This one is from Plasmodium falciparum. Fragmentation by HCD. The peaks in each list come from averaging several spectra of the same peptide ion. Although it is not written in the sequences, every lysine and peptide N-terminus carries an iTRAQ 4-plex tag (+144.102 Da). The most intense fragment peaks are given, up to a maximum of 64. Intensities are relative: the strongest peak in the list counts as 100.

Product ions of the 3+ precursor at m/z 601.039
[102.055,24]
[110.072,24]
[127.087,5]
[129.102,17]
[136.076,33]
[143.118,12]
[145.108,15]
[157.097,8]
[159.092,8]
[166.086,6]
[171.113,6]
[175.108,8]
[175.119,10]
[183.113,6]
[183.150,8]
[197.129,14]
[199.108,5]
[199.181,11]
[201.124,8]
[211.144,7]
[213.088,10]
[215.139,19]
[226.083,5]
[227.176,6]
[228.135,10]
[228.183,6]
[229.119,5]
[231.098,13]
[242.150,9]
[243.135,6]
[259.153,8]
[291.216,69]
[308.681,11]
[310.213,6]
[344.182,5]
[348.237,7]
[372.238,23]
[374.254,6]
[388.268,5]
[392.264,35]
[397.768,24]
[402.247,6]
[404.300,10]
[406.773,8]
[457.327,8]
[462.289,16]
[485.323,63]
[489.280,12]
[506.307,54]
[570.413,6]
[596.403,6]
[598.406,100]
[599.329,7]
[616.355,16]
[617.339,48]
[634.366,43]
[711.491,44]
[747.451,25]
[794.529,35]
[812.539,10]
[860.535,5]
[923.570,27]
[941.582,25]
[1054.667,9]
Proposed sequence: NILLITELIQNTK
Certainty: very strong, 99%
Calculated monoisotopic mass: 1800.0964 Da
Intensity explained: 74%
Explained peaks:
102.055 imm. E
145.108 tag ion
197.129 internal IT-18
199.181 internal IL-28
213.088 internal TE-18
215.139 internal IT
227.176 internal IL
231.098 internal TE
242.150 internal IQ
243.135 internal EL
259.153 b(1)
291.216 y(1)
308.681 y(4)-18^2
344.182 internal ITE
372.238 b(2)
374.254 y(2)-18
392.264 y(2)
457.327 a(3)
485.323 b(3)
489.280 y(3)-17
506.307 y(3)
570.413 a(4)
598.406 b(4)
616.355 y(4)-18
617.339 y(4)-17
634.366 y(4)
711.491 b(5)
747.451 y(5)
794.529 b(6)-18
812.539 b(6)
860.535 y(6)
923.570 b(7)-18
941.582 b(7)
1054.667 b(8)